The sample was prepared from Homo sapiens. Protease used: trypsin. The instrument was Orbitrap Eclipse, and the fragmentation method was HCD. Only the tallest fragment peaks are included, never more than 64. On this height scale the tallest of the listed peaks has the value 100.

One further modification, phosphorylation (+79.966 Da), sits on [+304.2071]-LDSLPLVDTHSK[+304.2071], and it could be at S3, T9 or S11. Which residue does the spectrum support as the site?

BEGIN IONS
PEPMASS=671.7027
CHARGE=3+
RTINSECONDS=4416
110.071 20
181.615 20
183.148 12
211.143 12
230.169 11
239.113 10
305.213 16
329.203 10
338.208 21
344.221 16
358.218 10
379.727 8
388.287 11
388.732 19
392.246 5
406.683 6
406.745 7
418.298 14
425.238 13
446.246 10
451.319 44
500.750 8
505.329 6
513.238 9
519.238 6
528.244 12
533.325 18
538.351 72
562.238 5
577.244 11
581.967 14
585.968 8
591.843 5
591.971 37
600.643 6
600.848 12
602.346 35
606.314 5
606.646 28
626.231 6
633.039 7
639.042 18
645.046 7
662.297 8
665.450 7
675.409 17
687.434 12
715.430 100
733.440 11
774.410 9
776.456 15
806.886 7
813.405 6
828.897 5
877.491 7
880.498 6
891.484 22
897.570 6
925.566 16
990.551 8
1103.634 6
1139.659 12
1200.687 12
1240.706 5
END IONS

The location is S3: [+304.2071]-LDS[+79.9663]LPLVDTHSK[+304.2071]. Placement on S3 fits y4 2+ at 388.732, y4 at 776.456 and y5 at 891.484; placement on T9 does not. y3 2+ at 338.208, y2 at 538.351 and y5 at 891.484 can be matched with the modification on S3, but not with it on S11.

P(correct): 99%
Labelled peaks: immonium H = 110.071, int(LP-CO) = 183.148, int(LP) = 211.143, int(TH) = 239.113, whole tag = 305.213, y3-H2O 2+ = 329.203, y3 2+ = 338.208, y4-H2O 2+ = 379.727, y4 2+ = 388.732, b1 = 418.298, int(PLVD) = 425.238, y5 2+ = 446.246, y1 = 451.319, a2 = 505.329, b2 = 533.325, y2 = 538.351, y8-H2O 2+ = 591.843, y8 2+ = 600.848, b3-H3PO4 = 602.346, p-H3PO4 3+ = 639.042, y3 = 675.409, b4-H3PO4 = 715.430, y4 = 776.456, b4 = 813.405, y5 = 891.484, b6-H3PO4 = 925.566, y6 = 990.551, y7 = 1103.634, b8-H3PO4 = 1139.659, y8 = 1200.687, b9-H3PO4 = 1240.706